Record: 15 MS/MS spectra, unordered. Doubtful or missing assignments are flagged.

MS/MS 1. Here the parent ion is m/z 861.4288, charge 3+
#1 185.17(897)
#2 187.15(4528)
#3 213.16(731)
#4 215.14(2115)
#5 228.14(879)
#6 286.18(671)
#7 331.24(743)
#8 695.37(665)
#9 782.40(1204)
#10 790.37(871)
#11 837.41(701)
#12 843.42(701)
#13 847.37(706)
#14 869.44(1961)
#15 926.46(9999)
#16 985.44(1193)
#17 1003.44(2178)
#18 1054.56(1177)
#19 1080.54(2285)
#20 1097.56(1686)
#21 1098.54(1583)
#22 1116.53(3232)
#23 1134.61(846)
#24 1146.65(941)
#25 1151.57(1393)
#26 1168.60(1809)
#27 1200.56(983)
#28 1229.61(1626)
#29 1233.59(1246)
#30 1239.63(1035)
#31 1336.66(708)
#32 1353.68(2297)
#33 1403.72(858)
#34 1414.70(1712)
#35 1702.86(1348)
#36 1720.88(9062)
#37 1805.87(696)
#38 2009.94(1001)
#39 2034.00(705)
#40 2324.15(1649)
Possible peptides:
- TIAEC(cam)LADELINAAK(carb)GSSNSYAIK, 90%
Theoretical neutral mass: 2581.2694 Da
Annotated peaks: 926.46: y9, 187.15: a2, 1116.53: b10, 1353.68: y13, 1080.54: y10-NH3, 1003.44: b9, 215.14: b2, 869.44: y8, 1168.60: y11, 1414.70: b13, 1097.56: y10, 1229.61: b11, 1151.57: y11-NH3, 782.40: y7, 985.44: b9-H2O, 1239.63: y12, 228.14: int IN, 331.24: y3, 1336.66: y13-NH3, 286.18: b3, 695.37: y6

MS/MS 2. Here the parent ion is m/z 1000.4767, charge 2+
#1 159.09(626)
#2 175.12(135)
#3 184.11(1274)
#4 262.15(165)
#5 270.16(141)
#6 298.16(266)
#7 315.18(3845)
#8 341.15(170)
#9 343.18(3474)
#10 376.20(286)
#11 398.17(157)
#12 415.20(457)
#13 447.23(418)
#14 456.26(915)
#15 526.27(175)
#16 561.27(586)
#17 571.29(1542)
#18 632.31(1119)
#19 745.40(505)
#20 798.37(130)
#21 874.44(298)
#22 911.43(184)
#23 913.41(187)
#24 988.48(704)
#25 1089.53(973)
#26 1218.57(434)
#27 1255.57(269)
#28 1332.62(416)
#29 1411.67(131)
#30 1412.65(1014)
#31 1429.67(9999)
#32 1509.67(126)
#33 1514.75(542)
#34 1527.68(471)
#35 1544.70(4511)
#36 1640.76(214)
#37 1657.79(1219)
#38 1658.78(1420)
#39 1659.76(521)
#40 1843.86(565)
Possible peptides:
- (cam)-VWLDPNETNEIANANSR, 85%
- something else, 15%
Theoretical neutral mass: 1998.9395 Da
Annotated peaks: 1429.67: y13, 1544.70: y14, 315.18: a2, 343.18: b2, 571.29: b4, 1657.79: y15, 632.31: y6, 1412.65: y13-NH3, 1089.53: y10, 456.26: b3, 988.48: y9, 159.09: imm. W, 561.27: y5, 1843.86: y16, 745.40: y7, 1527.68: y14-NH3, 415.20: int WLD, 1218.57: y11, 447.23: y4, 1332.62: y12, 874.44: y8, 376.20: y3, 1255.57: b10, 1640.76: y15-NH3, 911.43: b7, 341.15: int PNE, 262.15: y2, 175.12: y1

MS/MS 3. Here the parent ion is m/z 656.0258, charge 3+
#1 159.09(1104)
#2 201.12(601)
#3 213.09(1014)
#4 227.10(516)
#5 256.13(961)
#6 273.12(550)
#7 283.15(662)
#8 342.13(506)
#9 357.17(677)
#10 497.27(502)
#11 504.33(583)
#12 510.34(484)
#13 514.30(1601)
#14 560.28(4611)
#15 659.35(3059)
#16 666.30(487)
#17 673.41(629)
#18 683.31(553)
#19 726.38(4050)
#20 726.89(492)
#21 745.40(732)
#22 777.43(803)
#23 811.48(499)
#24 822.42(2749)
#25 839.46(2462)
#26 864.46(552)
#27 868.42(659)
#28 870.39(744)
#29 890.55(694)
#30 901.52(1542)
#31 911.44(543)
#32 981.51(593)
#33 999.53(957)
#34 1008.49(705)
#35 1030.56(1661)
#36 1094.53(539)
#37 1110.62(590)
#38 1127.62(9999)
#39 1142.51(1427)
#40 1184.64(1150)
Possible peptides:
- (cam)-SKGLAPDLPEDLYHLIK, 25%
- SK(cam)GLAPDLPEDLYHLIK, 15%
- something else, 60%
The peaks do not settle the modification site.
Annotated peaks, taking the likeliest candidate: 1127.62: y9, 726.38: b7, 839.46: b8, 1030.56: y8, 514.30: b5, 901.52: y7, 213.09: int PD, 256.13: b2-NH3, 673.41: y5, 227.10: int PE, 342.13: int PED, 497.27: b5-NH3, 726.89: y12^2, 510.34: y4

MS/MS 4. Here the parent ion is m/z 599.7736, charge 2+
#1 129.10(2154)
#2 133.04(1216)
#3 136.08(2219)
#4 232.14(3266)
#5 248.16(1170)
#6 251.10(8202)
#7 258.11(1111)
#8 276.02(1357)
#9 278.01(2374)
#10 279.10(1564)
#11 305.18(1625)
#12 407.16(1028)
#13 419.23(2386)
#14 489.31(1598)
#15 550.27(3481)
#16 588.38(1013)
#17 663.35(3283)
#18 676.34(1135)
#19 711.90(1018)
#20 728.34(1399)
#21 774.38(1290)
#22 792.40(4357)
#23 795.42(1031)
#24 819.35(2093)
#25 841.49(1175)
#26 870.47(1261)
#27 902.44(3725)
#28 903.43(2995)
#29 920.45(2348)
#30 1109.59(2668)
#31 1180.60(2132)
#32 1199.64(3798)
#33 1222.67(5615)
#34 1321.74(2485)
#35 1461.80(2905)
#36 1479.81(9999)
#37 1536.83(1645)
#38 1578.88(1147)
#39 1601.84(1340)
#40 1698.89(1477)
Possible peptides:
- DYQELM(cam)NTK, 30%
- DYQELMNTK(cam), 10%
- something else, 60%
The peaks do not settle the modification site.
Annotated peaks, taking the likeliest candidate: 251.10: a2, 792.40: y6, 902.44: y7-H2O, 550.27: y4, 663.35: y5, 903.43: y7-NH3, 920.45: y7, 136.08: imm. Y, 129.10: y1-H2O, 279.10: b2, 774.38: y6-H2O, 248.16: y2, 407.16: b3

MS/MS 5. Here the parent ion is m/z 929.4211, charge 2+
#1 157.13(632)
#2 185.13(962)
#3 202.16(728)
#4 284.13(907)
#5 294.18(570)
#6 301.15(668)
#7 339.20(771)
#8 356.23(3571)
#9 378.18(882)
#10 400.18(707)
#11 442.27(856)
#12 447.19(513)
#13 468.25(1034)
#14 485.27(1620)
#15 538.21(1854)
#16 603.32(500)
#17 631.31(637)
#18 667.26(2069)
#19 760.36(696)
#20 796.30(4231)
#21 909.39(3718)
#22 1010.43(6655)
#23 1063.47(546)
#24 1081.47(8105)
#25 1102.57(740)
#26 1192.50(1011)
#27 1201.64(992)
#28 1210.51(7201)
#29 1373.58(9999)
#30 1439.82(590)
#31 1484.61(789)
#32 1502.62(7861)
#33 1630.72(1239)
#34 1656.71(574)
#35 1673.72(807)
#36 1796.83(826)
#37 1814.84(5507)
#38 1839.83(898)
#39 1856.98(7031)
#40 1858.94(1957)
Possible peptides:
- LAK(carb)EYEATLEEC(cam)C(cam)AK, 90%
Theoretical neutral mass: 1856.8285 Da
Annotated peaks: 1373.58: y11, 1081.47: y9, 1502.62: y12, 1210.51: y10, 1010.43: y8, 796.30: y6, 909.39: y7, 356.23: b3, 667.26: y5, 538.21: y4, 485.27: b4, 468.25: b4-NH3, 1192.50: y10-H2O, 185.13: b2, 378.18: y3, 1673.72: y13, 1484.61: y12-H2O, 339.20: b3-NH3, 760.36: b6-NH3, 301.15: int K(carb)E, 631.31: b5-NH3, 157.13: a2, 1063.47: y9-H2O

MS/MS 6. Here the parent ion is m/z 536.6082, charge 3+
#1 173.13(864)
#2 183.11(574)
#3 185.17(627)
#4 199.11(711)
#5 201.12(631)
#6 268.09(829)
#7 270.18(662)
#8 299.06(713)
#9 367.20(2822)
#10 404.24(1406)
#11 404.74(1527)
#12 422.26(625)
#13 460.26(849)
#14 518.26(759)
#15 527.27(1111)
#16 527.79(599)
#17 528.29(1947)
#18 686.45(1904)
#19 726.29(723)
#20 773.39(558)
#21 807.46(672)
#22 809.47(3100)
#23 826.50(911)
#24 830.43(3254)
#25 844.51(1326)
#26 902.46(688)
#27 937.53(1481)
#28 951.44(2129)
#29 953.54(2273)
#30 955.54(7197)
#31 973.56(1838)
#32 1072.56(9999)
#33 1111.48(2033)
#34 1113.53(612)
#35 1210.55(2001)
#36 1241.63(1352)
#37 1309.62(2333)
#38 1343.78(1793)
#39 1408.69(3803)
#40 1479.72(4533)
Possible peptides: no confident match

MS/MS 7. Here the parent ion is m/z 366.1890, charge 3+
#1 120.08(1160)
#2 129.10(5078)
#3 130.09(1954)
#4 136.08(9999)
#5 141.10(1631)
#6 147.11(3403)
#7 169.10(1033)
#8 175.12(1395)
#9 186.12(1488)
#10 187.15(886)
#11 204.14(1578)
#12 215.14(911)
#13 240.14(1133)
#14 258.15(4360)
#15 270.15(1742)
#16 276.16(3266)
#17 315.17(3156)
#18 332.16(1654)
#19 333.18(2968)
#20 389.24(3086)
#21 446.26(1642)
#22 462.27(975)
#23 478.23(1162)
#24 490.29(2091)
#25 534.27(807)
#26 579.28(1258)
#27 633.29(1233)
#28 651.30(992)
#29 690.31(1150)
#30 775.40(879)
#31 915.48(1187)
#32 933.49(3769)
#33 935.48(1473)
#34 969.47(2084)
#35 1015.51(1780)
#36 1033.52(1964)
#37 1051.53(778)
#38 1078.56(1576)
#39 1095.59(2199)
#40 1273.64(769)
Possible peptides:
- (cam)-YKEETIEK, 35%
- YK(cam)EETIEK, 35%
- something else, 30%
The peaks do not settle the modification site.
Annotated peaks, taking the likeliest candidate: 136.08: imm. Y, 129.10: y1-H2O, 258.15: y2-H2O, 147.11: y1, 276.16: y2, 389.24: y3, 490.29: y4, 130.09: y1-NH3, 332.16: b2-NH3, 478.23: b3, 690.31: b5-H2O

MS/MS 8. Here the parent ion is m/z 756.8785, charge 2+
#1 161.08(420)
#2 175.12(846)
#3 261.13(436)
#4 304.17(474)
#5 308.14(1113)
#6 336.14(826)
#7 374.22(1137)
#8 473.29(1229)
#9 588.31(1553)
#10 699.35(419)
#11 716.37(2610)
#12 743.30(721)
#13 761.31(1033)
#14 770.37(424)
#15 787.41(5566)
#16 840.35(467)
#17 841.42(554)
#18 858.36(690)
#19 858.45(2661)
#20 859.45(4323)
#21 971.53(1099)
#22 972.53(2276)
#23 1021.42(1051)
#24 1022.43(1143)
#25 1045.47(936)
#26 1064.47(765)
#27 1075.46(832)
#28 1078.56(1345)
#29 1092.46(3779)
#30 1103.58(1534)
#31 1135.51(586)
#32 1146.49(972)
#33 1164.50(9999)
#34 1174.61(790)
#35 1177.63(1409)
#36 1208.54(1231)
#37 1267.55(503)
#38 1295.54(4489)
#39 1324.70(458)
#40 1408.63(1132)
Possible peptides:
- (cam)-MFVGGLSWDTSKK, 20%
- M(cam)FVGGLSWDTSKK, 15%
- something else, 65%
The peaks do not settle the modification site.
Annotated peaks, taking the likeliest candidate: 1177.63: y11, 1078.56: y10, 308.14: a2, 336.14: b2, 1324.70: y12, 161.08: a1

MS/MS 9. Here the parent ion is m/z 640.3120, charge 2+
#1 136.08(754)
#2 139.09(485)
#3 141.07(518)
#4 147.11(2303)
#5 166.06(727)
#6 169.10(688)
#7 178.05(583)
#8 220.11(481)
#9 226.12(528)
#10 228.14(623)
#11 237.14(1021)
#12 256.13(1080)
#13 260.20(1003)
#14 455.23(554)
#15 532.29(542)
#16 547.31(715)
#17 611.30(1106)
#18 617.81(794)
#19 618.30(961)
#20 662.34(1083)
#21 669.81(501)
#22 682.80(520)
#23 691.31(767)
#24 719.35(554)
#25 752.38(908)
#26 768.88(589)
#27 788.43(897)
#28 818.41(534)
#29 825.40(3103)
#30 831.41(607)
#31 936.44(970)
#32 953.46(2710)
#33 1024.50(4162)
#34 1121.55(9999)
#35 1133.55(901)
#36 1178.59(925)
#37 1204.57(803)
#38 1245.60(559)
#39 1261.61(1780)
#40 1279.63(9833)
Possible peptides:
- (cam)-TPAQYDASELK, 70%
- something else, 30%
Annotated peaks: 1121.55: y10, 1279.63: p, 1024.50: y9, 825.40: y7, 953.46: y8, 147.11: y1, 662.34: y6, 256.13: b2, 260.20: y2, 936.44: y8-NH3, 136.08: imm. Y, 547.31: y5, 169.10: int PA, 228.14: a2, 455.23: b4

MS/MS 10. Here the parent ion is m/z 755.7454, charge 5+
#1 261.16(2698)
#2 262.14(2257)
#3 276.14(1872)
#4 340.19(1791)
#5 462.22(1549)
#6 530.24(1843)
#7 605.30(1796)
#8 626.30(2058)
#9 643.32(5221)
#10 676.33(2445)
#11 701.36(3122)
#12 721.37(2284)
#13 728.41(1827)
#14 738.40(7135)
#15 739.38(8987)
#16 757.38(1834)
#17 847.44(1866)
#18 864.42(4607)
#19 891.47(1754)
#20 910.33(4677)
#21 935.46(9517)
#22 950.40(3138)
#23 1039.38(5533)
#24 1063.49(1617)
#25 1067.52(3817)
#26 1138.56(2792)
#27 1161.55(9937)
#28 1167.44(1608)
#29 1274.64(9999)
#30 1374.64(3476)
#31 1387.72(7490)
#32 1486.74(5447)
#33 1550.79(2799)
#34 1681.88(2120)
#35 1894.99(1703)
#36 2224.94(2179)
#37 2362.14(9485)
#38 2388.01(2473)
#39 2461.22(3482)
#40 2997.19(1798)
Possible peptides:
- RHPYFYAPELLYYANKYN(deam)GVFQEC(cam)C(cam)QAEDK, 65%
- RHPYFYAPELLYYAN(deam)KYNGVFQEC(cam)C(cam)QAEDK, 15%
- something else, 20%
The peaks do not settle the modification site.
Annotated peaks, taking the likeliest candidate: 1274.64: b10, 1161.55: b9, 935.46: b7, 2362.14: b19, 1387.72: b11, 1039.38: y8, 864.42: b6, 2461.22: b20, 701.36: b5, 1550.79: b12, 2388.01: y19, 262.14: y2, 2224.94: y18, 276.14: int FQ, 340.19: int PEL, 1167.44: y9, 462.22: y4

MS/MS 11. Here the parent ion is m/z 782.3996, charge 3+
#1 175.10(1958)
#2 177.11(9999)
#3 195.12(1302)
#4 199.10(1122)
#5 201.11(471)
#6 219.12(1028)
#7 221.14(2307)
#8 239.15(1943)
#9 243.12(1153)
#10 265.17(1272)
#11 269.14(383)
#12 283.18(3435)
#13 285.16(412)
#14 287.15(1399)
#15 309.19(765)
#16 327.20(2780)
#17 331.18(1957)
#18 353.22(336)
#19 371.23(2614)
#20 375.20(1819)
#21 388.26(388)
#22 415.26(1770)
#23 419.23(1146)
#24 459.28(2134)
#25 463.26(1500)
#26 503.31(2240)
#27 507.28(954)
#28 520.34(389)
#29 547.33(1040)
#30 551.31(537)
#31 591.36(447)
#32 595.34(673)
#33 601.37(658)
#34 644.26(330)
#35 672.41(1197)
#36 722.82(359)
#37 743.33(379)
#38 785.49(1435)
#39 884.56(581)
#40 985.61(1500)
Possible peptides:
- (cam)-VQDDEVGDGTTSVTVLAAELLR, 40%
- something else, 60%
Annotated peaks: 985.61: y9, 785.49: y7, 672.41: y6, 601.37: y5, 884.56: y8, 285.16: b2, 743.33: b6, 644.26: b5

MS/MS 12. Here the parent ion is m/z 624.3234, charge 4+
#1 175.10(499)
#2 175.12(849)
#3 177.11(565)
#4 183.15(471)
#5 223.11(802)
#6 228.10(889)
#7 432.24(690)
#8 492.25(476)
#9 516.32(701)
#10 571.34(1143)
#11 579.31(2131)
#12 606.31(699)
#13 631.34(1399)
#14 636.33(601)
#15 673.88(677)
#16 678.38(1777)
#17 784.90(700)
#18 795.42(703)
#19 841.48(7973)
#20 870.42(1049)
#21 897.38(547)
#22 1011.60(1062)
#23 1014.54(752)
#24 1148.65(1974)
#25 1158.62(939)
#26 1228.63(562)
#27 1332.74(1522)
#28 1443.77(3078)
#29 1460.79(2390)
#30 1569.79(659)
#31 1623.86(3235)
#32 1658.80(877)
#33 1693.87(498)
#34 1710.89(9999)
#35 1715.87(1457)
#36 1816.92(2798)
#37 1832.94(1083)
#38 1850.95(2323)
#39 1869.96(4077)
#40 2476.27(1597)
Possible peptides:
- RGFAFVTFDDHDSVDK(cam)IVIQK, 15%
- RGFAFVTFDDH(cam)DSVDKIVIQK, 10%
- something else, 75%
The peaks do not settle the modification site.
Annotated peaks, taking the likeliest candidate: 1816.92: y15, 579.31: b5, 678.38: b6, 1715.87: y14, 784.90: y13^2, 606.31: y15^3, 432.24: b4

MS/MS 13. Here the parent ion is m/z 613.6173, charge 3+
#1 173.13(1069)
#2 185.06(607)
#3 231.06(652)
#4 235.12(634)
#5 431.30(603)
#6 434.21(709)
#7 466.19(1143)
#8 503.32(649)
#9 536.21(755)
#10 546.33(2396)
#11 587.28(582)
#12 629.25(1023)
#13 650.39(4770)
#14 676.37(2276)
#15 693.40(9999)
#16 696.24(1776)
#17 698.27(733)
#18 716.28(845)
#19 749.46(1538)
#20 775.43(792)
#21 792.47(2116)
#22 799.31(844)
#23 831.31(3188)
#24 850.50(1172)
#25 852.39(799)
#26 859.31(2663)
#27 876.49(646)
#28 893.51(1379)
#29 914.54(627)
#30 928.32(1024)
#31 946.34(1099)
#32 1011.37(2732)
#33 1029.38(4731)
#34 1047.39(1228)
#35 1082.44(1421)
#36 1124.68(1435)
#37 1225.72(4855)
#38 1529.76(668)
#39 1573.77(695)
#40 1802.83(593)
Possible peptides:
- DDPHAC(cam)YSTVFDK(carb)LK, 90%
Theoretical neutral mass: 1837.8305 Da
Annotated peaks: 693.40: y5, 1029.38: b9-H2O, 831.31: a7, 859.31: b7, 546.33: y4, 676.37: y5-NH3, 792.47: y6, 696.24: b6, 893.51: y7, 1047.39: b9, 466.19: int PHAC(cam), 946.34: b8, 928.32: b8-H2O, 629.25: int PHAC(cam)Y, 716.28: int PHAC(cam)YS, 775.43: y6-NH3, 536.21: b5, 434.21: int FDK(carb), 231.06: b2, 876.49: y7-NH3, 235.12: int PH, 431.30: y3

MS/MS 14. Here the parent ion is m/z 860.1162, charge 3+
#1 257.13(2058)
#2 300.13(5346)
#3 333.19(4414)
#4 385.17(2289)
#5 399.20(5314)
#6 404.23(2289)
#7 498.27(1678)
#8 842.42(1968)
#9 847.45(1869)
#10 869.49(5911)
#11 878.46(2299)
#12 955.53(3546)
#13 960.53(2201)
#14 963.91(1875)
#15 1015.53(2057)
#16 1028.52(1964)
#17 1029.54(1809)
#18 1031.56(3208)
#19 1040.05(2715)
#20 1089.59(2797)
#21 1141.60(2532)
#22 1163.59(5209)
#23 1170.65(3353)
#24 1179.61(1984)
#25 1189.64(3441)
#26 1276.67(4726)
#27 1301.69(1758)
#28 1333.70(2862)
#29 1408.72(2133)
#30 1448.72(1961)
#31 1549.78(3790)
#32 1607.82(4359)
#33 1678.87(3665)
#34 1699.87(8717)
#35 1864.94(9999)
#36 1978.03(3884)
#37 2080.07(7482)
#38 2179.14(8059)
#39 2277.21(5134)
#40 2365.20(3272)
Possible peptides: none found

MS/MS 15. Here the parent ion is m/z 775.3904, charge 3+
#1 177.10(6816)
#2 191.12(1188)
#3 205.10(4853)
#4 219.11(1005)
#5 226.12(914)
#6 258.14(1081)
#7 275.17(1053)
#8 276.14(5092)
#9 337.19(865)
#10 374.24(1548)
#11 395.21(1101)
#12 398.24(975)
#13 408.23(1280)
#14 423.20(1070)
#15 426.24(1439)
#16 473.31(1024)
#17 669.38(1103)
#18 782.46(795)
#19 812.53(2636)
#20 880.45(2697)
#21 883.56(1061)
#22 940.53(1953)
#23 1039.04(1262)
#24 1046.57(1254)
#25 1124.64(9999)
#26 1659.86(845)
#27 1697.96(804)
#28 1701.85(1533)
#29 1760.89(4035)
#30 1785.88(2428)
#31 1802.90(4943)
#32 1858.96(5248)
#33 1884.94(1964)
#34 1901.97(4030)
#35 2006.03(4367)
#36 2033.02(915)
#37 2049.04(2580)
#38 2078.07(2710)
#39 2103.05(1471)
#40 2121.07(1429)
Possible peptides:
- GFAFVTFDDHDTVDK(carb)IVVQK, 30%
- something else, 70%
Annotated peaks: 177.10: a2, 276.14: b3, 1802.90: y15, 205.10: b2, 1901.97: y16, 2049.04: y17, 1785.88: y15-NH3, 1884.94: y16-NH3, 374.24: y3, 1701.85: y14, 2103.05: y18-NH3, 191.12: int FA-CO, 395.21: a4, 258.14: y2-NH3, 423.20: b4, 275.17: y2, 473.31: y4, 219.11: int FA

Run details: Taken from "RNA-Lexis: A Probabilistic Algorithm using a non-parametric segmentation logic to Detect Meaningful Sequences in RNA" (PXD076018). Taxonomy: Homo sapiens. Digestion was done with trypsin. Measurements were performed with Orbitrap Exploris 480 as the instrument. Charge deconvolution was applied to those fragments whose charge was readable.